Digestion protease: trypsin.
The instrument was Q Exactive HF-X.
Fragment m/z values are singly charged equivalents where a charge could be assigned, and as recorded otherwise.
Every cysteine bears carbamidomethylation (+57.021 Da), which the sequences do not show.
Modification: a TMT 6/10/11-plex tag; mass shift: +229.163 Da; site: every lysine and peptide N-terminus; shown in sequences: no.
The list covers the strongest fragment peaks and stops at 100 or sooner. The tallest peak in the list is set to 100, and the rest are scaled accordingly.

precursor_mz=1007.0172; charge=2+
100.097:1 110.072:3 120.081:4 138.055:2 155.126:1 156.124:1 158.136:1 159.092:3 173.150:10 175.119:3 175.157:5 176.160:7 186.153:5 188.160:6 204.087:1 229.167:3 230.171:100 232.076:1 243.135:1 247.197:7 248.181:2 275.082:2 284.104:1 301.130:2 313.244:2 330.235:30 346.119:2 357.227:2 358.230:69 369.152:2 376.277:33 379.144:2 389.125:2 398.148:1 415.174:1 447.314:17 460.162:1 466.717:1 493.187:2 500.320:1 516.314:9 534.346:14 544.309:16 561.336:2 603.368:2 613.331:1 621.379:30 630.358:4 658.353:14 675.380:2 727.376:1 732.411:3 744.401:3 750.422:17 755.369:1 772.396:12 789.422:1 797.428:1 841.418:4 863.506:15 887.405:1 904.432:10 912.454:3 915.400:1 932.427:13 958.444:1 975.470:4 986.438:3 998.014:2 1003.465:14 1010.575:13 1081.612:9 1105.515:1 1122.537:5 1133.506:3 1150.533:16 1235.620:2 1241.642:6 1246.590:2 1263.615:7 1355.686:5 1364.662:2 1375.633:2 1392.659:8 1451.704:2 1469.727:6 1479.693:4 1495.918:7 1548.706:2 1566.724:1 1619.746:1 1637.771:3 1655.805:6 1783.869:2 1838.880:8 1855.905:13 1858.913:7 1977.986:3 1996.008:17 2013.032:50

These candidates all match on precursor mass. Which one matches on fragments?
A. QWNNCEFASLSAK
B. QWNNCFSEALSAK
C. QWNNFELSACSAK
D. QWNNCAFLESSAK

Choice D, QWNNCAFLESSAK. b and y ions with a match: 16 for A, 16 for B, 14 for C and 24 for D.

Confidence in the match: secure
Fragment ions: 120.081 -> imm(F) | 159.092 -> imm(W) | 230.171 -> tag ion | 232.076 -> internal-CA | 243.135 -> internal-LE | 275.082 -> internal-NC | 301.130 -> internal-WN | 330.235 -> a1 | 346.119 -> internal-NCA | 358.230 -> b1 | 376.277 -> y1 | 379.144 -> internal-CAF | 389.125 -> internal-NNC | 415.174 -> internal-WNN | 447.314 -> y2 | 460.162 -> internal-NNCA | 493.187 -> internal-NCAF | 516.314 -> a2 | 534.346 -> y3 | 544.309 -> b2 | 603.368 -> y4-H2O | 621.379 -> y4 | 630.358 -> a3 | 658.353 -> b3 | 732.411 -> y5-H2O | 744.401 -> a4 | 750.422 -> y5 | 755.369 -> b4-NH3 | 772.396 -> b4 | 863.506 -> y6 | 904.432 -> a5 | 915.400 -> b5-NH3 | 932.427 -> b5 | 975.470 -> a6 | 986.438 -> b6-NH3 | 998.014 -> precursor-H2O 2+ | 1003.465 -> b6 | 1010.575 -> y7 | 1081.612 -> y8 | 1122.537 -> a7 | 1133.506 -> b7-NH3 | 1150.533 -> b7 | 1235.620 -> a8 | 1241.642 -> y9 | 1246.590 -> b8-NH3 | 1263.615 -> b8 | 1355.686 -> y10 | 1364.662 -> a9 | 1375.633 -> b9-NH3 | 1392.659 -> b9 | 1451.704 -> a10 | 1469.727 -> y11 | 1479.693 -> b10 | 1548.706 -> b11-H2O | 1566.724 -> b11 | 1619.746 -> b12-H2O | 1637.771 -> b12 | 1655.805 -> y12 | 2013.032 -> precursor